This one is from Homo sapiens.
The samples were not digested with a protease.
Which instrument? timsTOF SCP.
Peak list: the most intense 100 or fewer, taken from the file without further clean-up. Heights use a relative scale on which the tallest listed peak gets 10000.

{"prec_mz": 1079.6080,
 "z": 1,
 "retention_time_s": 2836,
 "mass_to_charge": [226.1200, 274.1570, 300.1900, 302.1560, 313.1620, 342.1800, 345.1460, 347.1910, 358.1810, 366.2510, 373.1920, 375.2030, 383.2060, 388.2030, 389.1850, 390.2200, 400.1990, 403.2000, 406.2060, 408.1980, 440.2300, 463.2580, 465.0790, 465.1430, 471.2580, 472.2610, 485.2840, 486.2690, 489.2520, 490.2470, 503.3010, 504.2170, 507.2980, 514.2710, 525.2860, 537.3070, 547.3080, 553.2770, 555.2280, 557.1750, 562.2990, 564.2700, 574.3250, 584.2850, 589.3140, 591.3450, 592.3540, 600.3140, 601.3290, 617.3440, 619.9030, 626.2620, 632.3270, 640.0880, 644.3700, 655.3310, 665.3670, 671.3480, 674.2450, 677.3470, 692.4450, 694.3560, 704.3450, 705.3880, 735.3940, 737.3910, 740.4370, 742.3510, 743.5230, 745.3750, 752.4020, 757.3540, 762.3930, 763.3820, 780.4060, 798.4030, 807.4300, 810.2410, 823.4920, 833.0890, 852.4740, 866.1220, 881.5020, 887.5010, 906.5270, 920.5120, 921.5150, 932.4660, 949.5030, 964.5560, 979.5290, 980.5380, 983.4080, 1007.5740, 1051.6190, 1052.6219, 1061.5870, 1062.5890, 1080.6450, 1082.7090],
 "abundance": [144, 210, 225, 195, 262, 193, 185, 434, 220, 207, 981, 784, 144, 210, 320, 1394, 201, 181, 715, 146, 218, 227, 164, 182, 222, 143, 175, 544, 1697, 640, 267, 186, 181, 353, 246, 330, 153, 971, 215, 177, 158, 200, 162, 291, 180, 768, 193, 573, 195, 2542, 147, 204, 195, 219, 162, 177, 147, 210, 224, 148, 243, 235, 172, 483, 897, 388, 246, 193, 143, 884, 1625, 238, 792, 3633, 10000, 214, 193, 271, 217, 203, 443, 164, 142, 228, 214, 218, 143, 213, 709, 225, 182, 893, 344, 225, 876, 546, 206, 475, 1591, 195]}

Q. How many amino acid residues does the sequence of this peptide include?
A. Number of residues: 9.

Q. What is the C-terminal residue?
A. Leucine or isoleucine (L/I)

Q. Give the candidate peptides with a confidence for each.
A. NLFNKYPAL
Estimated probability: 99%

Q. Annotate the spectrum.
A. 300.19 y3, 375.20 b3, 390.22 internal FNK, 406.21 internal NKY, 463.26 y4, 489.25 b4, 490.25 b4 M+1, 503.30 internal LFNK, 553.28 internal FNKY, 574.33 y5-NH3, 591.35 y5, 592.35 y5 M+1, 600.31 b5-NH3, 617.34 b5, 705.39 y6, 752.40 a6, 762.39 b6-H2O, 763.38 b6-NH3, 780.41 b6, 852.47 y7, 1061.59 precursor-H2O, 1062.59 precursor-NH3

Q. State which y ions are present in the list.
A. y3, y4, y5, y6 and y7.

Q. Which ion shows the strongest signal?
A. m/z: 780.4060 | Ion: b6 | Description: the first 6 residues (NLFNKY), charge 1+